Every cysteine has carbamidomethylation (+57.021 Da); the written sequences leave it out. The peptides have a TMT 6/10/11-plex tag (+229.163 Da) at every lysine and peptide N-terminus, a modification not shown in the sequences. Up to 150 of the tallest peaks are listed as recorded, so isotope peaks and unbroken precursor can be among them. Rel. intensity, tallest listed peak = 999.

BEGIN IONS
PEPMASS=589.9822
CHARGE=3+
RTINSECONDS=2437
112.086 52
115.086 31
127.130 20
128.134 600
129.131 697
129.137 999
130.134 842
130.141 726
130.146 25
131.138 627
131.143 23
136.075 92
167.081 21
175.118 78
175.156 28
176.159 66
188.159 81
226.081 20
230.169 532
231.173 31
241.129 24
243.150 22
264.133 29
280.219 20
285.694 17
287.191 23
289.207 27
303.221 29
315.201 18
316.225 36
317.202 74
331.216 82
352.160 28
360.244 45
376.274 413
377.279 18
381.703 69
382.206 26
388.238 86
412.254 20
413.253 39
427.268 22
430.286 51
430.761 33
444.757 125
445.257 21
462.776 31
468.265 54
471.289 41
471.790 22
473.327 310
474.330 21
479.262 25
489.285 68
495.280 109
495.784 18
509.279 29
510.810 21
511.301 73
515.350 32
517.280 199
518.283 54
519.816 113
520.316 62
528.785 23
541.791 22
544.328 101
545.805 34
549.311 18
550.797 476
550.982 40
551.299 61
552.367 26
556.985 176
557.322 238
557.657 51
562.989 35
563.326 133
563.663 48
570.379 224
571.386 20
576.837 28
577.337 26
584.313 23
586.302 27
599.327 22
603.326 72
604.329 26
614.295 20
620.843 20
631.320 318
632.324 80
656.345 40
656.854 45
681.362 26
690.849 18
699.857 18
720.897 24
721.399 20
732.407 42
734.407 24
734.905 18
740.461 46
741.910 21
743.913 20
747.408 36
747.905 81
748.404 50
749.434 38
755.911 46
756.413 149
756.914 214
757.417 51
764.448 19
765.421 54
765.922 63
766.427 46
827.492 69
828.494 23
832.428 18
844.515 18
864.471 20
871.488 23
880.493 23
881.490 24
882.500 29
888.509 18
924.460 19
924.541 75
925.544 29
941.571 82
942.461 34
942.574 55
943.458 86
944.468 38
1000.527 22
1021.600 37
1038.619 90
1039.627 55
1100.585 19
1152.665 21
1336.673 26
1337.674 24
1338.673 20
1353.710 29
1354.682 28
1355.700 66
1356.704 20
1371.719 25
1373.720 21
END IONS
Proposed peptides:
#1 TVNSTRET[+79.9663]PPK (99%)
Molecular formula: C67[13C]8H129N18[15N]2O26P
Calculated monoisotopic mass: 1766.9334 Da
Share of listed intensity explained: 59%
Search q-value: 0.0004
Observed mass: 1766.925 Da
Order not fixed by the main ion series: S4-T5
Identified fragments:
Imm-R-NH3: 112.086
tag reporter: 127.130
tag reporter: 128.134
tag reporter: 129.131
tag reporter: 129.137
tag reporter: 130.134
tag reporter: 130.141
tag reporter: 130.146
tag reporter: 131.138
tag reporter: 131.143
tag ion: 230.169
tag ion 13C: 231.173
y3++: 285.694
a1: 303.221
b1: 331.216
y1: 376.274
y1 13C: 377.279
b2: 430.286
b6++: 444.757
b6++ 13C: 445.257
y2: 473.327
y2 13C: 474.330
b7++: 509.279
b3: 544.328
b8-H3PO4++: 550.797
b8-H3PO4++ 13C: 551.299
y3-H2O: 552.367
precursor-H3PO4+++: 557.322
precursor-H3PO4+++ 13C: 557.657
y3: 570.379
y3 13C: 571.386
precursor-NH3+++: 584.313
b9-H3PO4++: 599.327
y9-H3PO4++: 620.843
b5: 732.407
b6-NH3: 871.488
b6: 888.509
b7-NH3: 1000.527
b8-H3PO4: 1100.585

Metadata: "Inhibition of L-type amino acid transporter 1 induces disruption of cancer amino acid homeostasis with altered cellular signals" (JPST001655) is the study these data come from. The material is from Homo sapiens. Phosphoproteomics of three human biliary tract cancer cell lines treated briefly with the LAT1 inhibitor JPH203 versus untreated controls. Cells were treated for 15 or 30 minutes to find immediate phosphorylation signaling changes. Sample conditions: material: biliary tract cancer cells; strain: KKU-055; time: 30 min; extract: Fe(III)-IMAC phosphopeptide enrichment. Cleavage enzyme: trypsin. MS used: Q Exactive.